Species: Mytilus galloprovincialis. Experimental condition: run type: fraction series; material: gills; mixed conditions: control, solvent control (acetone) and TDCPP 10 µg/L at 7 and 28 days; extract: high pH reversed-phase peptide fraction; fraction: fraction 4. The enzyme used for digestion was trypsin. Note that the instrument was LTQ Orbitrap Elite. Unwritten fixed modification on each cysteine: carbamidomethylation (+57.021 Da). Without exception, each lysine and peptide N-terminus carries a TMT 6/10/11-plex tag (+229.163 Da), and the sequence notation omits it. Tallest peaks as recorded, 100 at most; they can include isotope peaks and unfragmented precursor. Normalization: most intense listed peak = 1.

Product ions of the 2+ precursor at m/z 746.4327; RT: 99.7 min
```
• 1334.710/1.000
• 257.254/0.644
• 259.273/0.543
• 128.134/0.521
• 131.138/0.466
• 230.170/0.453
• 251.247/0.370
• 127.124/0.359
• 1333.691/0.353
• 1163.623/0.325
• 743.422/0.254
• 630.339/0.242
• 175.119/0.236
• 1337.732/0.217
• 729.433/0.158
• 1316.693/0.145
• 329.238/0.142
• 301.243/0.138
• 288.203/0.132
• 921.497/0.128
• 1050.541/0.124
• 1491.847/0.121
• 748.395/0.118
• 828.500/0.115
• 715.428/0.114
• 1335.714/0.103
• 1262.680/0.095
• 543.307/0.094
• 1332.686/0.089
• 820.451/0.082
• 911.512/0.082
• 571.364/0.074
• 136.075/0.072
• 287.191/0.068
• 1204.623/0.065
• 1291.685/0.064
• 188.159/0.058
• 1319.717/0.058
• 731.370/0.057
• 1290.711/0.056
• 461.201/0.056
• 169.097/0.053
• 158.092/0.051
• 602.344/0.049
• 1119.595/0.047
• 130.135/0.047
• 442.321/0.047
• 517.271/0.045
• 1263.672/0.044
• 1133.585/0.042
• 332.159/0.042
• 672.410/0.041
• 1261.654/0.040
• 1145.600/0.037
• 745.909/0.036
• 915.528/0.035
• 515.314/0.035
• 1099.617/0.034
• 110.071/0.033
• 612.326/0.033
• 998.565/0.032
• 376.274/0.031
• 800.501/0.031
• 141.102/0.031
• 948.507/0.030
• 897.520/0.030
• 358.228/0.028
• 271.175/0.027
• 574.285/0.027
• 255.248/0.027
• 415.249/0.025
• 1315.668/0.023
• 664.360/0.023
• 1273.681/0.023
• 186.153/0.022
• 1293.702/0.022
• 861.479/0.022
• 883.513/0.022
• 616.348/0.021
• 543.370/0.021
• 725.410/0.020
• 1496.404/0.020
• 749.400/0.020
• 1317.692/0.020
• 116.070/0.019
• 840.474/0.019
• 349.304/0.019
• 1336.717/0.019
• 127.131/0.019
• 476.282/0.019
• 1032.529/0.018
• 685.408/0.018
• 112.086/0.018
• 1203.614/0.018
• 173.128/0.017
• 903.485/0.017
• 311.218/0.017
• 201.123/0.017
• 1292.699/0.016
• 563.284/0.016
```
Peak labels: 175.119 -> y1 +R | 476.282 -> y4 +TVT | 664.360 -> y6 +ST | 820.451 -> y8 +GV | 921.497 -> y9 +T | 1050.541 -> y10 +E | 1163.623 -> y11 +L | 329.238 -> b1 +V | 442.321 -> b2 +L | 571.364 -> b3 +E | 672.410 -> b4 +T | 729.433 -> b5 +G | 828.500 -> b6 +V | 915.528 -> b7 +S | 158.092 -> y1-NH3 | 903.485 -> y9-H2O | 1032.529 -> y10-H2O | 897.520 -> b7-H2O | 998.565 -> b8-H2O | 1099.617 -> b9-H2O | 301.243 -> a1 | 543.370 -> a3 | 800.501 -> a6 | 1491.847 -> precursor | 112.086 -> immonium R-NH3 | 230.170 -> cleaved tag | 127.124 -> reporter | 127.131 -> reporter | 128.134 -> reporter | 130.135 -> reporter | 131.138 -> reporter
Hits:
1. VLETGVSTTVTR, probability 99%
Formula: C61[13C]4H115N16[15N]O22
Mass error: +0.1 ppm
Intensity explained: 38%
Backbone bonds with an ion: 9 of 11
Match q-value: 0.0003
Protein: Uncharacterized protein (MGAL_10B067178, A0A8B6BNE8)
Residues: 106-117
Protein's organism: Mytilus galloprovincialis
Observed mass: 1490.851 Da
Residues whose order the peaks leave open: T9-T11
Likely interfering peptide: GAGQSLPAYELR/2 at m/z 745.91, with 288.203 -> y2 | 358.228 -> b2 | 415.249 -> b3 | 543.307 -> b4 | 630.339 -> b5 | 743.422 -> b6 | 748.395 -> y6 | 840.474 -> b7 | 861.479 -> y7 | 911.512 -> b8 | 948.507 -> y8 | 1133.585 -> y10 | 1203.614 -> b10 | 1204.623 -> y11 | 1316.693 -> b11